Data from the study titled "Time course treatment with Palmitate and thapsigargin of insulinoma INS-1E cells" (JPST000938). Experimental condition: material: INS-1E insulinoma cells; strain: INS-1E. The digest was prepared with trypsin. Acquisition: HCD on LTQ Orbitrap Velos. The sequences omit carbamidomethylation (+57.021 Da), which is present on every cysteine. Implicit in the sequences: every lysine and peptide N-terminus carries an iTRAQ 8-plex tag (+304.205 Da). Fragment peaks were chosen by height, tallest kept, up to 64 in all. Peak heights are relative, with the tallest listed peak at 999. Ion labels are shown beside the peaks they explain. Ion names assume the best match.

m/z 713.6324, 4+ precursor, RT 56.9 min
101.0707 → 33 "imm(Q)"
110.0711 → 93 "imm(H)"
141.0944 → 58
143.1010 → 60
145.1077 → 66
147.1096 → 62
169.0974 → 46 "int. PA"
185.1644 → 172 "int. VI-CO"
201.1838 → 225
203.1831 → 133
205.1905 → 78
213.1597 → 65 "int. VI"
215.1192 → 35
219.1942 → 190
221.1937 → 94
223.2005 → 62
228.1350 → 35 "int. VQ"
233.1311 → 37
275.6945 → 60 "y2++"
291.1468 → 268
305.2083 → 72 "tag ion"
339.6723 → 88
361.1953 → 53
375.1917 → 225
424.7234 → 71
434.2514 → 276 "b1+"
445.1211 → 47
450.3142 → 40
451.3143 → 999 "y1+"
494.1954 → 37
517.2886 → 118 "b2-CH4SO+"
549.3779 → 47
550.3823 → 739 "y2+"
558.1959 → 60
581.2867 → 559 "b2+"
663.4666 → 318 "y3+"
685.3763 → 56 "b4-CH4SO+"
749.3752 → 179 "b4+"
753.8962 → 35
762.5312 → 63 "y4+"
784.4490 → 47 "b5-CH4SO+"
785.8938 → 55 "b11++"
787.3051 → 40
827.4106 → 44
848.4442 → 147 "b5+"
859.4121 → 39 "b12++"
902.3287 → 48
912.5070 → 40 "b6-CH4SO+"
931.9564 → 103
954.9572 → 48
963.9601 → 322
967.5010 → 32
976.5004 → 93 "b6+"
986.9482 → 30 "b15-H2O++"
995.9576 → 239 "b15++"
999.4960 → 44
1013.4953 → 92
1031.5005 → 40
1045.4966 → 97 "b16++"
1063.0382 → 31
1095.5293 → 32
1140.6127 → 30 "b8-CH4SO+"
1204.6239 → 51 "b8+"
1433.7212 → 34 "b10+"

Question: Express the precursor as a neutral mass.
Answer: (m/z − 1.00728) × 4 = 2850.500 Da.

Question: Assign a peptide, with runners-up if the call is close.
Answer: EM[+15.9949]PAVQLDTQHM[+15.9949]GTDVVIVK
ID confidence: 99%
Alternatives: none

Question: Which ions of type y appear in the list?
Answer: y1, y2, y3 and y4.

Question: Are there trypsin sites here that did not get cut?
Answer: No missed sites.

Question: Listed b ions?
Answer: b1, b2, b4, b5, b6, b8, b10, b11, b12, b15 and b16.

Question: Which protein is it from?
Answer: SPRY domain-containing protein 7 (Spryd7, Q5M7T2, Rattus norvegicus), residues 24 to 43.